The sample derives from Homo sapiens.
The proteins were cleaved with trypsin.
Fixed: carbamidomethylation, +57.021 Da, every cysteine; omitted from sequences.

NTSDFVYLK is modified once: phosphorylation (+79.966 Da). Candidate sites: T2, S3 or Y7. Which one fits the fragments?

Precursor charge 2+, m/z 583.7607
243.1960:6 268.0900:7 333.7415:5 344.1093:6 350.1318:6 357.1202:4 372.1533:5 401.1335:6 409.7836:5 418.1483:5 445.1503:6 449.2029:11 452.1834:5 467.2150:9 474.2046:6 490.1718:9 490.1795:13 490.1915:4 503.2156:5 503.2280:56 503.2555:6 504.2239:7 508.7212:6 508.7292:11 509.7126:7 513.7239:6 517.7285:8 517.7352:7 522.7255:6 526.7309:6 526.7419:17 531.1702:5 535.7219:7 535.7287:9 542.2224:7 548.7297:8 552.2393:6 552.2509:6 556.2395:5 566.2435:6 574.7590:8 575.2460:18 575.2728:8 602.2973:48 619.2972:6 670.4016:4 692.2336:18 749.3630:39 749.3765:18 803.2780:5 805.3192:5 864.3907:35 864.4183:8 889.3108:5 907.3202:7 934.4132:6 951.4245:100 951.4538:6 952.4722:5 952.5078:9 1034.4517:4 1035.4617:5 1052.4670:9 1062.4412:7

What is seen for y3+ at 503.2280, y4+ at 602.2973 and y5+ at 749.3630 fits Y7 and does not fit S3. The ions y3+ at 503.2280, y4+ at 602.2973 and y7+ at 951.4245 fit Y7 and not T2. NTSDFVY(ph)LK, modified at Y7.

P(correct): 99%
Annotation: 357.1202 [internal Y(ph)L]; 401.1335 [b4-NH3+]; 449.2029 [internal SDFV]; 467.2150 [y7-H2O++]; 490.1718 [internal FVY(ph)]; 503.2280 [y3+]; 517.7352 [y8-H2O++]; 526.7419 [y8++]; 574.7590 [precursor-H2O++]; 575.2460 [precursor-NH3++]; 602.2973 [y4+]; 749.3630 [y5+]; 864.3907 [y6+]; 889.3108 [b7-H2O+]; 907.3202 [b7+]; 951.4245 [y7+]; 1034.4517 [y8-H2O+]; 1035.4617 [y8-H2O+ isotope]; 1052.4670 [y8+]